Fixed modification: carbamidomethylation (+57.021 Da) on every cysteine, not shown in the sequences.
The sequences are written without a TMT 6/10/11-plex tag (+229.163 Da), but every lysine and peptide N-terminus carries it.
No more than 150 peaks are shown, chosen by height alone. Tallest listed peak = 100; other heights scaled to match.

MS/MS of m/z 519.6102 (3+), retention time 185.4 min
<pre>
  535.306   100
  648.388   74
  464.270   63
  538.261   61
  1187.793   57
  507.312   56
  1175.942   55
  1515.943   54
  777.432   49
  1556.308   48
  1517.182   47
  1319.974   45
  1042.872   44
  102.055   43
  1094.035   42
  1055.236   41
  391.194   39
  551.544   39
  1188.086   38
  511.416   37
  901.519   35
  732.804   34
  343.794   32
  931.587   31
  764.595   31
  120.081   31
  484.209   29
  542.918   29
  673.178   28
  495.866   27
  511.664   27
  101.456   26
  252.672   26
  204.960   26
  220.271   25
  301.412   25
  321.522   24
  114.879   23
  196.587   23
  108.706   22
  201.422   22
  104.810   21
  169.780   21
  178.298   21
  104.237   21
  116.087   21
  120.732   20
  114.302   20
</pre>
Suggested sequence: SFAIEELFTDR (confidence 99%)
PTMs: only the fixed ones
Elemental formula: C68[13C]4H110N15[15N]O22
Error: +0.2 ppm
Bonds covered: 6 of 10
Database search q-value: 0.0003
Source protein: ADF-H domain-containing protein (MGAL_10B004338, A0A8B6CBH0)
Precursor neutral mass: 1555.809 Da
Order not shown by the fragments: S1-F2, E6-L7, T9-R11
Fragment assignments: {"535.306": "b3", "648.388": "b4", "464.270": "b2", "538.261": "y4", "507.312": "a3", "777.432": "b5", "102.055": "imm(E)", "391.194": "y3", "120.081": "imm(F)"}

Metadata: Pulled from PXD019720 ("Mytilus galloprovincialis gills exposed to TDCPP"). The sample was prepared from Mytilus galloprovincialis. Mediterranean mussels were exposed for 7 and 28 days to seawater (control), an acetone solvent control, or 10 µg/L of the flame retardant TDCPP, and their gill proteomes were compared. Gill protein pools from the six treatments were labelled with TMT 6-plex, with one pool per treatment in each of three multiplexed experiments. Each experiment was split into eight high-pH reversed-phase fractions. Proteolysis was carried out with trypsin. For these measurements the instrument was LTQ Orbitrap Elite.